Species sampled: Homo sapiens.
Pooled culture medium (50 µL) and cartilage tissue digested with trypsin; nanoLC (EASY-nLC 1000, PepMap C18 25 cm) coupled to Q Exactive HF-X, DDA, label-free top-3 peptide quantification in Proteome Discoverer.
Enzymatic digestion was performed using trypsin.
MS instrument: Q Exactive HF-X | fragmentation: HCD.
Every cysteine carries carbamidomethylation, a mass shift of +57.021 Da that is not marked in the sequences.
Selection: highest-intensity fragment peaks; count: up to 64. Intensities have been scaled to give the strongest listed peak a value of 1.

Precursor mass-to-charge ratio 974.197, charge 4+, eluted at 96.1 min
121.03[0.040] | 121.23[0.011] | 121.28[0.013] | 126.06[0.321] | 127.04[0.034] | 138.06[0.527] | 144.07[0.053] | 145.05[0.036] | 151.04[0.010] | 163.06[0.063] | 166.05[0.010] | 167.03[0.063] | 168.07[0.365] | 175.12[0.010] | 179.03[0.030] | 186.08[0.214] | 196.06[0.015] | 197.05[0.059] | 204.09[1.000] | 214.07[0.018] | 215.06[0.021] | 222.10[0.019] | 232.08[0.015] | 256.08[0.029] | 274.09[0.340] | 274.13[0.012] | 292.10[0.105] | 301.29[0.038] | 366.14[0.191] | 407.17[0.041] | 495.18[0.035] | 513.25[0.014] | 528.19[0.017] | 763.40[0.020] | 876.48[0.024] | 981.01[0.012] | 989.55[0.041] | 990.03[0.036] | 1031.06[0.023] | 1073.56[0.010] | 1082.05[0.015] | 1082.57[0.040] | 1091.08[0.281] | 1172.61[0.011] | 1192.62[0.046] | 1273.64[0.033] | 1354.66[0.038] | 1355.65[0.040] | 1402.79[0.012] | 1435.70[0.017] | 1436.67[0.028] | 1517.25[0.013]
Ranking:
1. NSFN(HexNAc4Hex5NeuAc1)ISNLLVLHLSHNR with an M+2 precursor (fairly high)
Mods: an N-glycan of composition HexNAc4Hex5NeuAc1 on N4
Calculated mass: 3890.7315 Da
Protein match: Prolargin (PRELP, P51888)
Location: 286-302
Neutral mass: 3892.759 Da (M+2 peak)
Order not shown by the fragments: N1-I5, S6-V10, H12-L13, S14-N16
Peak annotations: 138.06 = oxonium HexNAc fragment, 144.07 = oxonium HexNAc fragment, 168.07 = oxonium HexNAc-2H2O, 175.12 = y1, 186.08 = oxonium HexNAc-H2O, 204.09 = oxonium HexNAc, 274.09 = oxonium NeuAc-H2O, 292.10 = oxonium NeuAc, 366.14 = oxonium HexHexNAc, 513.25 = y4, 528.19 = oxonium Hex2HexNAc, 763.40 = y6, 876.48 = y7, 989.55 = Y0++, 1091.08 = Y1++, 1192.62 = Y2++, 1273.64 = Y3++, 1354.66 = Y4++, 1402.79 = y12, 1435.70 = Y5++